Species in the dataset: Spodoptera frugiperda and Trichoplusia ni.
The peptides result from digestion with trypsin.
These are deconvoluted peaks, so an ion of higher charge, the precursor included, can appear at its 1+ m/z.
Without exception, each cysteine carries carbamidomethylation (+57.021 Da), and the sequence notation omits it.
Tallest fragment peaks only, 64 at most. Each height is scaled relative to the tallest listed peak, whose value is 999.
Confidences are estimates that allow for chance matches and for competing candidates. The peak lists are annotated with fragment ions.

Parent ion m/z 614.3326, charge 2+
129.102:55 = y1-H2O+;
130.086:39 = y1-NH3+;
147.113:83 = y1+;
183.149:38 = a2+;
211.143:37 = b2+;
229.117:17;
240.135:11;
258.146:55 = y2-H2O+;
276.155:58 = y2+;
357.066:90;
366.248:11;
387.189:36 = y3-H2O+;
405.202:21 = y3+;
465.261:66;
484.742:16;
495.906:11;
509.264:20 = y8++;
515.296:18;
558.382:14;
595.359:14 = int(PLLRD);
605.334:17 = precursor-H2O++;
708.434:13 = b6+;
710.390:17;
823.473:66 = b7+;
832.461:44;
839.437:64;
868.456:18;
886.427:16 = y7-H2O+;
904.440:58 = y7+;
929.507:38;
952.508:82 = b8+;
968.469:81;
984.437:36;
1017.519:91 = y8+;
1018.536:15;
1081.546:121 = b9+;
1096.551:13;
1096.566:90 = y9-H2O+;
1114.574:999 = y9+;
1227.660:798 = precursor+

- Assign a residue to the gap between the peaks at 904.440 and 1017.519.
  Gap: 113.079 | Match: leucine or isoleucine (L/I) | Residue mass: 113.084

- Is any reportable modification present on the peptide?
  None.

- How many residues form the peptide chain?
  It contains 10 residues.

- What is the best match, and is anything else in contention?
  IPLLRDDEEK, probability 99%

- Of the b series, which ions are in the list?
  b2, b6, b7, b8 and b9.